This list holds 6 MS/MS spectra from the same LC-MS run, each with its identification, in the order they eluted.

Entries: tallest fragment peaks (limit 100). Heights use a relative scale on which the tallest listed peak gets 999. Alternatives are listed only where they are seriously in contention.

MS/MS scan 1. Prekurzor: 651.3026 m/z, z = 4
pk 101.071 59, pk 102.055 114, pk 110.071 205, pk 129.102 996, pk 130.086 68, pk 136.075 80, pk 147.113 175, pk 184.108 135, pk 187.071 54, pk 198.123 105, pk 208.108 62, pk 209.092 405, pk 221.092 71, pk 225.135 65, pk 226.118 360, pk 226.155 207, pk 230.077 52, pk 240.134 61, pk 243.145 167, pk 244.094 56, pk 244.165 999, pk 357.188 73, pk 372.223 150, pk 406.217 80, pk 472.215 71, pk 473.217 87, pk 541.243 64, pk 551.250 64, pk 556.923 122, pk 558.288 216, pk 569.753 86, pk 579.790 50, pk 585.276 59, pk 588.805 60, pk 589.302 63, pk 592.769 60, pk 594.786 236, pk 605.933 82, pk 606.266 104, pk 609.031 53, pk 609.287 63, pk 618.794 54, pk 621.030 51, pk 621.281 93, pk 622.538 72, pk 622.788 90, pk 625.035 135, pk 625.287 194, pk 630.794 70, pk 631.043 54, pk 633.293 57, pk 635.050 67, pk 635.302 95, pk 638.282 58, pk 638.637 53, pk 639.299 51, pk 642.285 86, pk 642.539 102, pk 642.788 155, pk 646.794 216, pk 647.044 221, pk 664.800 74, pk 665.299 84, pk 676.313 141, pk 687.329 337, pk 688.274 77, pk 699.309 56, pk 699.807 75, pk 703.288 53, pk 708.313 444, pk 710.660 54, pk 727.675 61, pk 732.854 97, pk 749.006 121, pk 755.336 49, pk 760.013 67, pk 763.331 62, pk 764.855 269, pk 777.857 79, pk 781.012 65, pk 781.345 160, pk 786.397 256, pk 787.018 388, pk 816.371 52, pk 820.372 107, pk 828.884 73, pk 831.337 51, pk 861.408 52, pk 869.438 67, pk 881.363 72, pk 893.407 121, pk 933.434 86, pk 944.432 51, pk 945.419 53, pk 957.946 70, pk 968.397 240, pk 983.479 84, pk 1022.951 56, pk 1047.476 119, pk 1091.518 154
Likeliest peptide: NKNDSEKEQISSGHNM[Oxidation]VEGEGAPK via the M+1 peak (confident)
Mods: oxidation on M16; Precursor neutral mass: 2601.181 Da (M+1 peak)
Assignments: {"101.071": "immonium Q", "102.055": "immonium E", "110.071": "immonium H", "129.102": "y1-18", "130.086": "y1-17", "147.113": "y1", "187.071": "internal EG", "225.135": "b2-18", "226.118": "b2-17", "226.155": "y2-18", "230.077": "internal ND", "243.145": "b2", "244.094": "internal GEG", "244.165": "y2", "357.188": "b3", "372.223": "y4", "472.215": "b4", "473.217": "b8^2", "556.923": "b15^3", "558.288": "y6", "585.276": "b10-17^2", "592.769": "y11^2", "605.933": "b16^3", "606.266": "b16^3 13C", "621.281": "y12^2", "622.538": "y23^4", "622.788": "y23^4 13C", "635.050": "precursor-64^4", "635.302": "precursor-64^4 13C", "638.637": "y18^3", "646.794": "precursor-17^4", "647.044": "precursor-17^4 13C", "664.800": "y13^2", "665.299": "y13^2 13C", "676.313": "y14-64^2", "687.329": "y7", "699.309": "y14-18^2", "699.807": "y14-17^2", "708.313": "y14^2", "710.660": "y20^3", "732.854": "y15-64^2", "749.006": "y21^3", "764.855": "y15^2", "777.857": "b14^2", "786.397": "y8", "787.018": "y22^3", "820.372": "y16-17^2", "828.884": "y16^2", "861.408": "y17-64^2", "869.438": "y9-64", "893.407": "y17^2", "933.434": "y9", "945.419": "b8", "983.479": "y10-64", "1047.476": "y10"}

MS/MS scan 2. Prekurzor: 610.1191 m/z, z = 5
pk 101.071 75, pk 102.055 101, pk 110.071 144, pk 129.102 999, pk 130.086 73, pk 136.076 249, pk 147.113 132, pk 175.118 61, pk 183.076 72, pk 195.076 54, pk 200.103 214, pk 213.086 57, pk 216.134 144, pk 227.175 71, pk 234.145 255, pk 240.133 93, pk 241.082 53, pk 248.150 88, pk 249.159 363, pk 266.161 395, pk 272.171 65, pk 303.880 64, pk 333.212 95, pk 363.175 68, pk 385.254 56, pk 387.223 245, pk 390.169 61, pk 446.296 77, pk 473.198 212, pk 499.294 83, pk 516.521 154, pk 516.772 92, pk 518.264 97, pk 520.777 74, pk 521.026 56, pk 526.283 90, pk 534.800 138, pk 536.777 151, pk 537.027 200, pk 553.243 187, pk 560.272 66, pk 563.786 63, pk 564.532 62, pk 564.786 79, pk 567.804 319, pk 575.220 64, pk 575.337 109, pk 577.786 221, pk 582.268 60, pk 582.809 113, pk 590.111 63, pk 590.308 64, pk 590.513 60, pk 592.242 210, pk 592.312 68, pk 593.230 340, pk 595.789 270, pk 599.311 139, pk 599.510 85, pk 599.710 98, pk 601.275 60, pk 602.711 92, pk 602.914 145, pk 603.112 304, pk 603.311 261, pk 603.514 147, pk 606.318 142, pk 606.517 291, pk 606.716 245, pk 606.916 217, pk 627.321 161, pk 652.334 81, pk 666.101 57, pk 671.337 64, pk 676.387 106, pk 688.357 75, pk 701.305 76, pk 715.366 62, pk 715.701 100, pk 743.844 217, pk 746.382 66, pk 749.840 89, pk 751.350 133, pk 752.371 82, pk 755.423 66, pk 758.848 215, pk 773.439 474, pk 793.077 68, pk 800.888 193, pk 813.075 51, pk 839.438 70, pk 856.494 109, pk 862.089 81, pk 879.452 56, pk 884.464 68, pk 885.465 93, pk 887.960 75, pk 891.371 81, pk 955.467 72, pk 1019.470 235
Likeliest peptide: EEKPSVSKEEKPSVSKVEM[Oxidation]QPTELVSK via the M+1 peak (probable)
Mods: oxidation on M19; Precursor neutral mass: 3045.559 Da (M+1 peak)
Assignments: {"101.071": "immonium Q", "102.055": "a1", "129.102": "y1-18", "130.086": "y1-17", "147.113": "y1", "216.134": "y2-18", "234.145": "y2", "241.082": "b2-18", "333.212": "y3", "387.223": "y7^2", "446.296": "y4", "575.337": "y5", "592.312": "y16^3", "606.318": "precursor-18^5", "606.517": "precursor-17^5", "606.716": "precursor-17^5 13C", "606.916": "precursor-17^5 13C2", "627.321": "b11-18^2", "652.334": "b6-18", "676.387": "y6", "715.701": "b19^3", "746.382": "y13^2", "755.423": "y7-18", "773.439": "y7", "839.438": "y15^2", "879.452": "y16-17^2", "884.464": "y8-17", "885.465": "b8", "887.960": "y16^2"}

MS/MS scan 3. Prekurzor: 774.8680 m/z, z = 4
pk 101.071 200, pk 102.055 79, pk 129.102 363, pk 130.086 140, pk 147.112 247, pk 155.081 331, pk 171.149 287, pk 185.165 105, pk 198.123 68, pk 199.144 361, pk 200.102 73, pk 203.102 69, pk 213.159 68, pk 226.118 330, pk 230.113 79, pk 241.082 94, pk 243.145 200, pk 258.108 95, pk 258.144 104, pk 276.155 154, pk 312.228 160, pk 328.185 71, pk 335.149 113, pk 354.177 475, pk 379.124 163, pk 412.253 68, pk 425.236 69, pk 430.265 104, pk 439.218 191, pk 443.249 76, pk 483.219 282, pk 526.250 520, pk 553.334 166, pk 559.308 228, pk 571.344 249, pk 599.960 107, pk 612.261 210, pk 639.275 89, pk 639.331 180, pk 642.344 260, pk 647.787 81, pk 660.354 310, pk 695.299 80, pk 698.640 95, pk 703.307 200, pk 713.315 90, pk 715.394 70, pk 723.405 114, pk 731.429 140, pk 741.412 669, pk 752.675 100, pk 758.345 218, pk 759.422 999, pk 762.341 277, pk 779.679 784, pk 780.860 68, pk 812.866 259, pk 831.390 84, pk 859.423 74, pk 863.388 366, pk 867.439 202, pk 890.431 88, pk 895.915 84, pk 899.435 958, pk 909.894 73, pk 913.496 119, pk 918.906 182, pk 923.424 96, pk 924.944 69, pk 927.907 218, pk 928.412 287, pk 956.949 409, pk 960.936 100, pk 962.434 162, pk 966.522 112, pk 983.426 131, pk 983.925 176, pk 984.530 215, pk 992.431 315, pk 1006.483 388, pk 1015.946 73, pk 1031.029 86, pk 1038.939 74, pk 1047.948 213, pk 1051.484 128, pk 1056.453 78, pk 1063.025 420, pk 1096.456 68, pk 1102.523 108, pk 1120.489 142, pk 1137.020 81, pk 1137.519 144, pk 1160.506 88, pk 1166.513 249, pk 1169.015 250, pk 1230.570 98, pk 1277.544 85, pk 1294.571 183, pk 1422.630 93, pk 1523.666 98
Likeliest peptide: STKLETVPGAQEETTTQQDQM[Oxidation]HLSYEK via the M+1 peak (probable)
Mods: oxidation on M21; Precursor neutral mass: 3095.443 Da (M+1 peak)
Assignments: {"101.071": "immonium Q", "102.055": "immonium E", "129.102": "y1-18", "130.086": "y1-17", "147.112": "y1", "155.081": "internal PG", "200.102": "internal AQ", "203.102": "internal TT", "226.118": "internal PGA", "230.113": "internal TQ", "258.108": "internal QE", "258.144": "y2-18", "276.155": "y2", "354.177": "internal PGAQ", "412.253": "b4-18", "430.265": "b4", "439.218": "y3", "443.249": "internal LETV", "483.219": "internal PGAQE", "526.250": "y4", "559.308": "b5", "612.261": "internal PGAQEE", "639.275": "y10-17^2", "639.331": "y5", "642.344": "b6-18", "647.787": "y10^2", "660.354": "b6", "703.307": "y11-17^2", "731.429": "a7", "741.412": "b7-18", "759.422": "b7", "762.341": "y12^2", "779.679": "y20^3", "812.866": "y13^2", "831.390": "y14-64^2", "859.423": "y7-64", "863.388": "y14^2", "895.915": "y15-64^2", "913.496": "b9", "918.906": "y15-18^2", "923.424": "y7", "927.907": "y15^2", "928.412": "y15^2 13C", "956.949": "b18-17^2", "966.522": "b10-18", "983.426": "y16-18^2", "983.925": "y16-17^2", "984.530": "b10", "992.431": "y16^2", "1047.948": "y17-17^2", "1051.484": "y8", "1056.453": "y17^2", "1120.489": "y19^2", "1137.020": "y20-64^2", "1137.519": "y20-64^2 13C", "1160.506": "y20-17^2", "1166.513": "y9", "1169.015": "y20^2", "1230.570": "y10-64", "1277.544": "y10-17", "1294.571": "y10", "1422.630": "y11", "1523.666": "y12"}

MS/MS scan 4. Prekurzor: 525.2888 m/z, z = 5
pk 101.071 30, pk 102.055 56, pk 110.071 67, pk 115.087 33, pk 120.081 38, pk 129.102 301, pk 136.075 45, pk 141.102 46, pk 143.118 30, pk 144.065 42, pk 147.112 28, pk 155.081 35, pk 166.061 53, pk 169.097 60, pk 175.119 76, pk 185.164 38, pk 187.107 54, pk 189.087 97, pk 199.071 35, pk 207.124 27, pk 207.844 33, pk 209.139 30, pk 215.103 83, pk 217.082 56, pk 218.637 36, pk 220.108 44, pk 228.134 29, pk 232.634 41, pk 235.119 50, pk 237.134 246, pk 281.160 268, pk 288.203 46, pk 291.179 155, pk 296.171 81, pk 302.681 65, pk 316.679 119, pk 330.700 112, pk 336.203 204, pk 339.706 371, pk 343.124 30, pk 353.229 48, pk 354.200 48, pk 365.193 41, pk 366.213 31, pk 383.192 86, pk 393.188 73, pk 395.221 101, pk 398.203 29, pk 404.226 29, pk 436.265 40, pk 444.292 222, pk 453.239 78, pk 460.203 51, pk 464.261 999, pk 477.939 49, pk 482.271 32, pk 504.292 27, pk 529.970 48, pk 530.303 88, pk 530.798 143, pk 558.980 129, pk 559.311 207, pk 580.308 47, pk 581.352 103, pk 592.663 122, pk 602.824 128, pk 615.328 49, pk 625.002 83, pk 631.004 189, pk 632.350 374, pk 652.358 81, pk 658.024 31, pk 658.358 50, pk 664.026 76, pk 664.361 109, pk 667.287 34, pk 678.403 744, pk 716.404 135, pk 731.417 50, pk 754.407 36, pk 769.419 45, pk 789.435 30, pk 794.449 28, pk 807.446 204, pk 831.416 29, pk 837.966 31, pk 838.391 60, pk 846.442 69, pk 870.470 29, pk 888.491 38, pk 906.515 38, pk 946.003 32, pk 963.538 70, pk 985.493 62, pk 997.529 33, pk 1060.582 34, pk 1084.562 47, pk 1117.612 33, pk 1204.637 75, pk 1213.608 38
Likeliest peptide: VHVQPAVDTSGVKVSGPGVEPHGVLR via the M+1 peak (confident)
Mods: none; Precursor neutral mass: 2621.408 Da (M+1 peak)
Assignments: {"101.071": "immonium Q", "102.055": "immonium E", "110.071": "immonium H", "141.102": "internal PA-28", "155.081": "internal GP", "169.097": "internal PA", "175.119": "y1", "187.107": "internal VS", "189.087": "internal TS", "199.071": "internal DT-18", "207.124": "internal PH-28", "209.139": "a2", "215.103": "internal VD", "217.082": "internal DT", "228.134": "internal VQ", "232.634": "b4^2", "235.119": "internal PH", "237.134": "b2", "281.160": "b5^2", "288.203": "y2", "291.179": "y5^2", "316.679": "b6^2", "336.203": "b3", "339.706": "y6^2", "354.200": "y10^3", "365.193": "internal HVQ", "366.213": "b7^2", "383.192": "internal PAVD", "395.221": "y7-18^2", "404.226": "y7^2", "436.265": "a4", "444.292": "y4", "464.261": "b4", "477.939": "y14^3", "482.271": "y9^2", "504.292": "internal PHGVL", "529.970": "y16^3", "530.303": "y16^3 13C", "530.798": "y10^2", "558.980": "y17^3", "559.311": "y11^2", "581.352": "y5", "592.663": "y18^3", "602.824": "y12^2", "615.328": "b6-17", "631.004": "y19^3", "632.350": "b6", "652.358": "y13^2", "664.026": "y20^3", "664.361": "y20^3 13C", "678.403": "y6", "716.404": "y14^2", "731.417": "b7", "789.435": "y7-18", "794.449": "y16^2", "807.446": "y7", "837.966": "y17^2", "846.442": "b8", "888.491": "y18^2", "906.515": "y8", "946.003": "y19^2", "963.538": "y9", "1060.582": "y10", "1117.612": "y11", "1204.637": "y12"}

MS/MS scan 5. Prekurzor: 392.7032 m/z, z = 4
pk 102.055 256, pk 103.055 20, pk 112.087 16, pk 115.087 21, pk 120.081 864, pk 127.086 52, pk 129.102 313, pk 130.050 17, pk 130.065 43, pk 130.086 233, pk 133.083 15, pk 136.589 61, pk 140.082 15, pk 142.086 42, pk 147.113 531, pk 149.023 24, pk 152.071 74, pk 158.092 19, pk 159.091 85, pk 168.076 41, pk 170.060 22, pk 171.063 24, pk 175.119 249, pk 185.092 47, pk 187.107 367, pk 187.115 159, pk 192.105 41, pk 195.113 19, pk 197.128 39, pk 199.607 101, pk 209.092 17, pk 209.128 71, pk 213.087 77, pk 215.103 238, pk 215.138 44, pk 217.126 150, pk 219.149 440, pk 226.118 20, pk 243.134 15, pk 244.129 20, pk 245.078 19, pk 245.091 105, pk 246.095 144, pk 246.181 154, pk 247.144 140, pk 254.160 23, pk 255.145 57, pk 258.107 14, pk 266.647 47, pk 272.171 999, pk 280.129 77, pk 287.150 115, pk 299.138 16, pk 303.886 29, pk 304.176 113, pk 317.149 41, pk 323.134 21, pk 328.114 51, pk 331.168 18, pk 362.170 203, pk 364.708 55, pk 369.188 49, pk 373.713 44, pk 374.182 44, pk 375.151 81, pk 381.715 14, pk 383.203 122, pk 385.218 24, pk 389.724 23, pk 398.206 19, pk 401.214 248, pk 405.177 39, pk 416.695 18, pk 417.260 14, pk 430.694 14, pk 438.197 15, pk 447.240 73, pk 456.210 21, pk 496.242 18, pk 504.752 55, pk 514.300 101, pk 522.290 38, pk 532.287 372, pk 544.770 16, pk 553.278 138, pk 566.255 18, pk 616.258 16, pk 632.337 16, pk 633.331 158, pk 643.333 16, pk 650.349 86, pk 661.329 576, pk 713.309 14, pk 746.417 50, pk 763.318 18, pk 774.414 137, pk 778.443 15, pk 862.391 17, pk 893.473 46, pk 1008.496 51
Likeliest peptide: DVFVPDDKQEFVK via the M+2 peak (confident)
Mods: none; Precursor neutral mass: 1566.784 Da (M+2 peak)
Assignments: {"102.055": "immonium E", "120.081": "immonium F", "129.102": "y1-18", "130.086": "y1-17", "147.113": "y1", "187.107": "a2", "197.128": "y3^2", "215.103": "b2", "246.181": "y2", "328.114": "internal PDD", "362.170": "b3", "369.188": "y9^3", "389.724": "y6^2", "405.177": "internal QEF", "447.240": "y7^2", "456.210": "internal PDDK", "496.242": "y8-17^2", "504.752": "y8^2", "522.290": "y4", "544.770": "y9-17^2", "553.278": "y9^2", "632.337": "y5-18", "650.349": "y5", "713.309": "internal PDDKQE", "778.443": "y6", "893.473": "y7", "1008.496": "y8"}

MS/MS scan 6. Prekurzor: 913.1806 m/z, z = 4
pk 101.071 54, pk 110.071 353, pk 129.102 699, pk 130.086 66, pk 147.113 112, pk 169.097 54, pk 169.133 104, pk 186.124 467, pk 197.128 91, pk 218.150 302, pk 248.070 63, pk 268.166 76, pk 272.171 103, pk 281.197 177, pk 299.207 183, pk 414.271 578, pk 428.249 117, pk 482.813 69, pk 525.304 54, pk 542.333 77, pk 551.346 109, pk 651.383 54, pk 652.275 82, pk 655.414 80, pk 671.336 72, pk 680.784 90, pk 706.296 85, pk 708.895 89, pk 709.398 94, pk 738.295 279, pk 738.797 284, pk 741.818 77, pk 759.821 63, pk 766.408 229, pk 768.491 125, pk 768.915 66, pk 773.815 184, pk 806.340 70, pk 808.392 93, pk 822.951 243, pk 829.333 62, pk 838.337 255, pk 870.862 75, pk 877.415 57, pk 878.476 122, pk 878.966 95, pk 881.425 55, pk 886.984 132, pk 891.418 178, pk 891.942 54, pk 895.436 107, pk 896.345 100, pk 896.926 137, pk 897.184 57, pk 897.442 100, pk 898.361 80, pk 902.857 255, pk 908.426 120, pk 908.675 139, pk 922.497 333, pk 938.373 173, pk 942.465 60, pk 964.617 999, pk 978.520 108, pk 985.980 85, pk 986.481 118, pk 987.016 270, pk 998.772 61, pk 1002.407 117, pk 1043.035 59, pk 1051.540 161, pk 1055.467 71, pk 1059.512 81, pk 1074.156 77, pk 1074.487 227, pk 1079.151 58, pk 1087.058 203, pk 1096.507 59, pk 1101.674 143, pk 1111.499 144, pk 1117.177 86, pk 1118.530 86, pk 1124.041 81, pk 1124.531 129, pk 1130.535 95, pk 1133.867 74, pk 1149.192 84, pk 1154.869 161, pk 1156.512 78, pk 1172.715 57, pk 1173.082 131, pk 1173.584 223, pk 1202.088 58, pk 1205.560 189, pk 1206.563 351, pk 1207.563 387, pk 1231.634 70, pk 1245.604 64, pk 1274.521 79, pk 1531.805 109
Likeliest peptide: GKLEGADHSC[Carbamidomethyl]TM[Oxidation]GDAEEAQIDDEAHPVLLQPVAK via the M+2 peak (confident)
Mods: carbamidomethylation on C10 and oxidation on M12; Precursor neutral mass: 3648.693 Da (M+2 peak)
Assignments: {"101.071": "immonium Q", "110.071": "immonium H", "129.102": "y1-18", "130.086": "y1-17", "147.113": "y1", "169.097": "b2-17", "169.133": "internal PV-28", "186.124": "b2", "197.128": "internal PV", "218.150": "y2", "248.070": "internal SC[Carbamidomethyl]", "268.166": "internal PVA", "281.197": "b3-18", "299.207": "b3", "414.271": "y4", "428.249": "b4", "482.813": "y9^2", "525.304": "y5-17", "542.333": "y5", "551.346": "y10^2", "651.383": "y12^2", "652.275": "b12^2", "655.414": "y6", "671.336": "b7", "680.784": "b13^2", "706.296": "b20^3", "708.895": "y13^2", "709.398": "y13^2 13C", "738.295": "b14^2", "738.797": "b14^2 13C", "766.408": "y14^2", "768.491": "y7", "773.815": "b15^2", "808.392": "b8", "822.951": "y15^2", "829.333": "b16-18^2", "838.337": "b16^2", "877.415": "b9-18", "878.476": "y16-17^2", "886.984": "y16^2", "895.436": "b9", "902.857": "b17^2", "908.426": "precursor-17^4", "908.675": "precursor-17^4 13C", "922.497": "y17^2", "938.373": "b18^2", "964.617": "y9", "987.016": "y18^2", "1002.407": "b19^2", "1043.035": "y19-17^2", "1051.540": "y19^2", "1055.467": "b10", "1074.156": "y30^3", "1074.487": "y30^3 13C", "1087.058": "y20^2", "1101.674": "y10", "1117.177": "y31^3", "1154.869": "y32^3", "1156.512": "b11", "1172.715": "y11", "1173.082": "y22^2", "1173.584": "y22^2 13C", "1531.805": "y14"}

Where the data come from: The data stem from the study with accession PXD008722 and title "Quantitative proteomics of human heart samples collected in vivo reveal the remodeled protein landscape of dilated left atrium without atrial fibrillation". The material is from Homo sapiens. Sample conditions: material: right atrium biopsy; clinical group: mitral valve regurgitation; fraction: 8. Protease for the digest: trypsin. Data were collected with HCD fragmentation on Q Exactive.